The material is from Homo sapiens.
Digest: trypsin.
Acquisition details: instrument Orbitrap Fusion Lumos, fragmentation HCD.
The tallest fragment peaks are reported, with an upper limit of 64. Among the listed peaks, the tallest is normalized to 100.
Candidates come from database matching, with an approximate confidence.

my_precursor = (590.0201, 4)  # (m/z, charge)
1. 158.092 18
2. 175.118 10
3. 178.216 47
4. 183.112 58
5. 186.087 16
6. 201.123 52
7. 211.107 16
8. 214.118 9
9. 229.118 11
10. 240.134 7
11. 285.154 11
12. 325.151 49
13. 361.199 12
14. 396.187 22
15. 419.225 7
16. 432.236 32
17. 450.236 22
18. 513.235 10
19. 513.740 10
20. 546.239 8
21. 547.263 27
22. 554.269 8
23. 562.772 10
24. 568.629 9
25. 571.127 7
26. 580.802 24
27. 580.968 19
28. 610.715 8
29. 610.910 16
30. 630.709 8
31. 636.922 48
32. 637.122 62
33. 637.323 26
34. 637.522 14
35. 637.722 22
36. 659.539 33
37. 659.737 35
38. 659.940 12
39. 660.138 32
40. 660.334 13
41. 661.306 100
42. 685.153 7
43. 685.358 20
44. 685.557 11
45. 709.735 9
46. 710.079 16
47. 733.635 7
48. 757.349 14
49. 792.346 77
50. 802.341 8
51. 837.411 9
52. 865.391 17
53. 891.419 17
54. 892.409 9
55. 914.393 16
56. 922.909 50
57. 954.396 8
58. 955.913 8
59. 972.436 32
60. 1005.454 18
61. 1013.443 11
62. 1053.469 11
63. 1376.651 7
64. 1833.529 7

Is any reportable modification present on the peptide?
Yes (a diglycine remnant of ubiquitin on K11).

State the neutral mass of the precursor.
2356.051 Da, i.e. (m/z − 1.00728) × 4.

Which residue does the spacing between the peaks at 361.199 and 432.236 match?
The gap is 71.037, which matches alanine (A), residue mass 71.037.

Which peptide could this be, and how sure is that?
EVNAVDSEHEK[+114.0429]NVMNDAWR
Posterior probability: 99%
Alternatives: none in contention

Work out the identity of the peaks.
175.118 is y1; 361.199 is y2; 432.236 is y3; 547.263 is y4; 661.306 is y5; 792.346 is y6; 891.419 is y7; 1005.454 is y8; 1376.651 is y10; 757.349 is y11²⁺; 865.391 is y13²⁺; 922.909 is y14²⁺; 972.436 is y15²⁺; 229.118 is b2; 158.092 is y1-NH3; 914.393 is y14-NH3²⁺; 211.107 is b2-H2O; 325.151 is b3-H2O; 396.187 is b4-H2O; 201.123 is a2; 186.087 is int. NA; 214.118 is int. VN; 285.154 is int. VNA

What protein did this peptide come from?
Insulin-degrading enzyme (IDE, P14735), residues 182 to 200.